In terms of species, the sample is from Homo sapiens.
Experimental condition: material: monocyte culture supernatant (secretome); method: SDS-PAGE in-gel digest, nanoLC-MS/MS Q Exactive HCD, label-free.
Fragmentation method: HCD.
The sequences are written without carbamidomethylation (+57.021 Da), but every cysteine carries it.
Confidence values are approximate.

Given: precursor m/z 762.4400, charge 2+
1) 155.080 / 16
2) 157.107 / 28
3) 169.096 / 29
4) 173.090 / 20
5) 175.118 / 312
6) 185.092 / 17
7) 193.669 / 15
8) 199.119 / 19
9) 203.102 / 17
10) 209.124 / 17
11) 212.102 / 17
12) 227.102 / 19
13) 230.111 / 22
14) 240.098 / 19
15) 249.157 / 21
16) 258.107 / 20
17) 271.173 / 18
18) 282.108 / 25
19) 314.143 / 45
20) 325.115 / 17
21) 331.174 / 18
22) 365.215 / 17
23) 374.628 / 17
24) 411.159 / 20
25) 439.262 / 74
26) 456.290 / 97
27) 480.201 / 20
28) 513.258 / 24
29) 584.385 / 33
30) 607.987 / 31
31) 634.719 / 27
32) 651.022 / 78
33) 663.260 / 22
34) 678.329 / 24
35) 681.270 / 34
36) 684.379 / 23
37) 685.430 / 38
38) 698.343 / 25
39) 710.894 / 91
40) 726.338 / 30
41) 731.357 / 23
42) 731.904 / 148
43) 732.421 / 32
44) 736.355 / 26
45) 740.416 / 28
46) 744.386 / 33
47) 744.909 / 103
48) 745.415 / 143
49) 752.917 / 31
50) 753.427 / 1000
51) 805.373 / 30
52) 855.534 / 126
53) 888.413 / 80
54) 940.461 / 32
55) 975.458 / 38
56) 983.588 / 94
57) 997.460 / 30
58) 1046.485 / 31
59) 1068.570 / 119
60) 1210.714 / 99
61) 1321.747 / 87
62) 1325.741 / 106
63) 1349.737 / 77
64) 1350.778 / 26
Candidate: [Acetyl]-RDNIQGITKPAIR
Match probability: 99%
Monoisotopic mass: 1522.8580 Da
Cleavages seen: 9 of 12
Protein's organism: Homo sapiens
Neutral mass: 1522.865 Da
Annotated peaks: y1 175.118; y4 456.290; y5 584.385; y6 685.430; y8 855.534; y9 983.588; y11 1210.714; y12 1325.741; b1 199.119; b2 314.143; b6 726.338; b9 1068.570; b12 1349.737; y1-H2O 157.107; y2-NH3 271.173; y4-NH3 439.262; b3-NH3 411.159; a12 1321.747; parent-H2O 2+ 753.427; internal PA 169.096